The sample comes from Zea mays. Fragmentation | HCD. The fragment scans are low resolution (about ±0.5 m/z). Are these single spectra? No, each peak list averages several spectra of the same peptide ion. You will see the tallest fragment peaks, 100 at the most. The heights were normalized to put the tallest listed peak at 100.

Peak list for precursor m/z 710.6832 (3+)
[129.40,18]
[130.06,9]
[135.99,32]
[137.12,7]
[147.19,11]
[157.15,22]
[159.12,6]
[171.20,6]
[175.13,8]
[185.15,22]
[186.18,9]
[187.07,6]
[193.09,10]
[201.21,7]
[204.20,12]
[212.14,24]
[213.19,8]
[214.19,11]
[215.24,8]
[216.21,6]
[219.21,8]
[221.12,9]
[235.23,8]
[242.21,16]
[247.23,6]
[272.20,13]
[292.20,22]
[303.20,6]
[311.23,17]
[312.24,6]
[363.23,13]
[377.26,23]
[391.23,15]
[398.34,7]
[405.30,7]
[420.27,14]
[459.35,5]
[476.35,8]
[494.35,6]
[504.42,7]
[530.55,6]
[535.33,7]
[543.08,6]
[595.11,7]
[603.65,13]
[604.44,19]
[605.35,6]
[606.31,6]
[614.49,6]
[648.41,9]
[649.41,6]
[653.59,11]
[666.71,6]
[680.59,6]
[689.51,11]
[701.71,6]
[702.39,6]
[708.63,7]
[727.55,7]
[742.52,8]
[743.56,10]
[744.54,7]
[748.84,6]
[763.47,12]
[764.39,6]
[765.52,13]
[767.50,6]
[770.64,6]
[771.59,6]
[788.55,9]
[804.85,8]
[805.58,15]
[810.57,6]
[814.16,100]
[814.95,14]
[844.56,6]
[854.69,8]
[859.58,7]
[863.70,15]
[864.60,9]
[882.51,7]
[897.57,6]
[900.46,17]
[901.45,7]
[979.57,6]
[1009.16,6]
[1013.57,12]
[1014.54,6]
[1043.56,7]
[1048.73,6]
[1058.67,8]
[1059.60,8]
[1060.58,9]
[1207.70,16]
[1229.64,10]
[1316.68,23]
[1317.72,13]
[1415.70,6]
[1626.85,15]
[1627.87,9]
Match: IAGYVPNVSSELHDLDSEGK (prob. 99%)
PTMs: none
Molecular formula: C92H144N24O34
Residues whose order the peaks leave open: S10-E11, S17-E18
Peaks accounted for: 130.06 -> y1-NH3 | 135.99 -> Y immonium | 147.19 -> y1 | 157.15 -> a2 | 185.15 -> b2 | 204.20 -> y2 | 214.19 -> a3 | 242.21 -> b3 | 377.26 -> a4 | 405.30 -> b4 | 420.27 -> y4 | 476.35 -> a5 | 504.42 -> b5 | 535.33 -> y5 | 648.41 -> y6 | 708.63 -> y13(2+) | 763.47 -> y7 | 764.39 -> y7 M+1 | 765.52 -> y14(2+) | 814.16 -> y15(2+) | 863.70 -> y16(2+) | 882.51 -> y8-H2O | 900.46 -> y8 | 1009.16 -> y19(2+) | 1013.57 -> y9 | 1014.54 -> y9 M+1 | 1229.64 -> y11 | 1316.68 -> y12 | 1317.72 -> y12 M+1 | 1415.70 -> y13 | 1626.85 -> y15 | 1627.87 -> y15 M+1